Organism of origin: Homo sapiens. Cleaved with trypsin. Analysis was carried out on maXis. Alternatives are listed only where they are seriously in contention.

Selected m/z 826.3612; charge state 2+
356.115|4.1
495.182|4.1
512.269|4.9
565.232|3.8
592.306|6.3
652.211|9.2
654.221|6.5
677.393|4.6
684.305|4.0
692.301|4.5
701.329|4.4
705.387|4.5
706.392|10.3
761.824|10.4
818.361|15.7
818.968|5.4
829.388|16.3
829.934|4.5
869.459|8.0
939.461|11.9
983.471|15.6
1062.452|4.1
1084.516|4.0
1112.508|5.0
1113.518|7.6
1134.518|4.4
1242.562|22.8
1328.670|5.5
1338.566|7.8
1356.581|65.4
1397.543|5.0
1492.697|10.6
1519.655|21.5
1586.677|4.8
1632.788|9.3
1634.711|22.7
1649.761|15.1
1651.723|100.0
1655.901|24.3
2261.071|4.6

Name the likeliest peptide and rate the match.
#1 IHHGFLYDEEDYN 90%

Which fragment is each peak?
592.31 (b5), 652.21 (y5-17), 677.39 (a6), 705.39 (b6), 983.47 (b8), 1084.52 (a9), 1112.51 (b9), 1338.57 (b11-18), 1356.58 (b11), 1519.66 (b12)

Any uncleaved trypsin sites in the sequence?
No missed sites.